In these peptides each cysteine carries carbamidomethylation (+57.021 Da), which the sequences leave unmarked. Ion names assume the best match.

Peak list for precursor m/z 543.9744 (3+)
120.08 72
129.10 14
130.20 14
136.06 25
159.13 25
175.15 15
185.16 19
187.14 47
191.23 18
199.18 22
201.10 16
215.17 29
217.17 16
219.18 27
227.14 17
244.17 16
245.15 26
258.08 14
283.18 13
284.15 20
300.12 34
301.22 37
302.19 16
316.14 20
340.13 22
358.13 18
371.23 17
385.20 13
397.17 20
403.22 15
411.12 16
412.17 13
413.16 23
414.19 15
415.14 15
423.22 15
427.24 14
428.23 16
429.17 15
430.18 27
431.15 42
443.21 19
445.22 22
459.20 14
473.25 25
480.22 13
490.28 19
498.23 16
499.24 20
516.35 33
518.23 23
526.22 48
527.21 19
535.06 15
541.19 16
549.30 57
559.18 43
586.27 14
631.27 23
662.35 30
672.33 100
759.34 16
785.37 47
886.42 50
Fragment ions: 244.17 = y2, 301.22 = y3, 430.18 = y4, 559.18 = y5, 672.33 = y6, 785.37 = y7, 886.42 = y8, 518.23 = b5, 631.27 = b6, 423.22 = b8++, 480.22 = b9++, 129.10 = y1-H2O, 227.14 = y2-NH3, 284.15 = y3-NH3, 413.16 = y4-NH3, 541.19 = y5-H2O, 201.10 = b2-H2O, 120.08 = imm F
Best match: FAEGILLTLIEEGPK
ID confidence: 99%
Close rivals: none
Mods: none
Chemical formula: C76H124N16O23
Share of listed intensity explained: 36%
Cleavages seen: 9 of 14
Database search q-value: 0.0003
Measured neutral mass: 1628.901 Da
Stretches of unproven order: F1-I5, P14-K15

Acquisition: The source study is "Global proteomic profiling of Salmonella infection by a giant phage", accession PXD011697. Organism: Salmonella phage SPN3US. Sample details: material: cells; medium: M9CA medium with glucose. Digestion protease: trypsin. Source instrument: Orbitrap Fusion Lumos. Fragment tolerance: 0.5 m/z.